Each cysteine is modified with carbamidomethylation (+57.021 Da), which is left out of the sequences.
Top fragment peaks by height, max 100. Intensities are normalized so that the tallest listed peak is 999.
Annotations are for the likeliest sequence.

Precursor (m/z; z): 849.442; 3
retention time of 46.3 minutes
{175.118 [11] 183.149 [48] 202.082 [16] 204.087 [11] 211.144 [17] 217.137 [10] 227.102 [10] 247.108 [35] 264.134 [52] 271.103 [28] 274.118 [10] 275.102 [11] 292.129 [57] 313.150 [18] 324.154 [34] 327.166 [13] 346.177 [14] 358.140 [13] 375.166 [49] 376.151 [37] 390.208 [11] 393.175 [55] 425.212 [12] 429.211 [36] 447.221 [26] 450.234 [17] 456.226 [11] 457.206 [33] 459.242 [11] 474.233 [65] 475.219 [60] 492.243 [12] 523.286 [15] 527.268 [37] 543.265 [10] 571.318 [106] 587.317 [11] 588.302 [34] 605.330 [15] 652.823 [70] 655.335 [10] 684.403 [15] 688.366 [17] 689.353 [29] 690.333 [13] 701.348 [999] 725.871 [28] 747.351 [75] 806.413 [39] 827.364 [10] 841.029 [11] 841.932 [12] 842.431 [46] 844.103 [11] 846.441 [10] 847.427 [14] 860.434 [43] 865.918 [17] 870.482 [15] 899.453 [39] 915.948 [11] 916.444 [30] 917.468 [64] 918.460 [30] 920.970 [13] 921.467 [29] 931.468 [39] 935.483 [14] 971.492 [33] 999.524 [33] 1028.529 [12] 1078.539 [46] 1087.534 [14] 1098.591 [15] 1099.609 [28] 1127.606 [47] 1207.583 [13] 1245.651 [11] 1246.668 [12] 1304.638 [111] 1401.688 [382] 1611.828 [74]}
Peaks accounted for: 175.12 [y1] | 390.21 [y3] | 527.27 [y4] | 264.13 [y4++] | 690.33 [y5] | 747.35 [y6] | 860.43 [y7] | 931.47 [y8] | 1078.54 [y9] | 1207.58 [y10] | 1304.64 [y11] | 652.82 [y11++] | 1401.69 [y12] | 701.35 [y12++] | 1611.83 [y14] | 806.41 [y14++] | 841.93 [y15++] | 920.97 [y17++] | 971.49 [y18++] | 292.13 [b2] | 393.18 [b3] | 492.24 [b4] | 605.33 [b5] | 935.48 [b9] | 842.43 [y7-H2O] | 274.12 [b2-H2O] | 275.10 [b2-NH3] | 375.17 [b3-H2O] | 376.15 [b3-NH3] | 474.23 [b4-H2O] | 475.22 [b4-NH3] | 587.32 [b5-H2O] | 588.30 [b5-NH3] | 688.37 [b6-H2O] | 689.35 [b6-NH3] | 846.44 [b8-H2O] | 847.43 [b8-NH3] | 917.47 [b9-H2O] | 918.46 [b9-NH3] | 1127.61 [b11-H2O] | 183.15 [int. PI-CO] | 211.14 [int. PI] | 227.10 [int. PE] | 324.15 [int. PPE] | 327.17 [int. GTAP]
Proposed sequence: QYTVLTGTAPIPPEFALGYHQSR
Estimated probability: 99%
Runners-up: none
Molecular formula: C117H176N30O34
Calculated mass: 2545.2965 Da
Backbone bonds with an ion: 18 of 22
Source protein: Glucosidase II subunit alpha (NEZAVI_LOCUS6375, A0A9P0H6F1)
Species: Nezara viridula
Order not shown by the fragments: Q1-Y2, G7-T8, P10-I11, Q21-S22
Probable co-eluting peptide: NSSYFVEWIPNNVK, charge 2, m/z 848.92; its peaks: 202.08 [b2] | 571.32 [y5] | 684.40 [y6] | 870.48 [y7] | 999.52 [y8] | 1098.59 [y9] | 1245.65 [y10]

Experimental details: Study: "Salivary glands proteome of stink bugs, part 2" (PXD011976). Taxonomy: Nezara viridula. Sample details: material: salivary glands; sex and stage: mature female; extract: soluble protein extract, trypsin digest. Protease for the digest: trypsin. Instrument of acquisition: Q Exactive Plus.